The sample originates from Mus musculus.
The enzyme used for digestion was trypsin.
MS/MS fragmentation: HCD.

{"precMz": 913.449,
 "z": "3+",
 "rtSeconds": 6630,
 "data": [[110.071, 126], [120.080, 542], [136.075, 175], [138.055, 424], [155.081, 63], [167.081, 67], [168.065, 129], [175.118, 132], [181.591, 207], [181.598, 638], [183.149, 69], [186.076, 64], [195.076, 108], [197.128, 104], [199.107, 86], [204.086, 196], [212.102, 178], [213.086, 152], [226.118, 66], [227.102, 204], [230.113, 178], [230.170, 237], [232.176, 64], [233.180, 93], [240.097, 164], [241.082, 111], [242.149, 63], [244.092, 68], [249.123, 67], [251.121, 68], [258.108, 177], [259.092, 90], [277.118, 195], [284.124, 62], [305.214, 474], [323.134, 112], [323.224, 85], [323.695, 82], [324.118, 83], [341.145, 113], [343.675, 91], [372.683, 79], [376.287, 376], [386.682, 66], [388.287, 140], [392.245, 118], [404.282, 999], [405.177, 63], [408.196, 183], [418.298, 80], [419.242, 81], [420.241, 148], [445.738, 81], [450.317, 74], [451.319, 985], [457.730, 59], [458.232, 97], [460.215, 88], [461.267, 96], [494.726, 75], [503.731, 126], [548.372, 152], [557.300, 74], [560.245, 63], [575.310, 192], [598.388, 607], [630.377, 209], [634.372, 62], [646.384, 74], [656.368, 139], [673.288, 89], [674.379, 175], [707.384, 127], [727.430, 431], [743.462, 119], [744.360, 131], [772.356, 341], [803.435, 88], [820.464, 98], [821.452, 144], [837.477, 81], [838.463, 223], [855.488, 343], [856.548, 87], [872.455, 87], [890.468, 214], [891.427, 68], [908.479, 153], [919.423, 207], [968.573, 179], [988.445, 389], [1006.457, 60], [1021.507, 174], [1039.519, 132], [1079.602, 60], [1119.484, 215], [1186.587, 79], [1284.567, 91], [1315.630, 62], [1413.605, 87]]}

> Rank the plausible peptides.
(+304.21)-SS(+79.97)NVFSMFEQTQIQEFK(+304.21)
How sure: near certain

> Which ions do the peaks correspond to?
{"y1": 451.319, "y2": 598.388, "y3": 727.430, "y4": 855.488, "y5": 968.573, "b1": 392.245, "b3": 673.288, "b4": 772.356, "b5": 919.423, "b6": 1006.457, "b8": 1284.567, "b9": 1413.605, "y4-H2O": 837.477, "y4-NH3": 838.463, "y4-H2O++": 419.242, "y6-NH3": 1079.602, "b2-H3PO4": 461.267, "b3-H3PO4": 575.310, "b4-H3PO4": 674.379, "b5-H3PO4": 821.452, "b6-H3PO4": 908.479, "b6-H2O": 988.445, "b7-H3PO4": 1039.519, "b7-H2O": 1119.484, "b8-H3PO4": 1186.587, "b9-H3PO4": 1315.630, "a4": 744.360, "a5": 891.427, "FEQ internal": 405.177, "F immonium": 120.080, "intact tag": 305.214}

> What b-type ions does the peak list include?
b1, b3, b4, b5, b6, b8 and b9.

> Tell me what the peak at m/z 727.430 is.
Ion: y3. m/z: 727.430. Corresponds to the last 3 residues (EFK), charge 1+.

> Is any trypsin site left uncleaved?
The peptide contains none.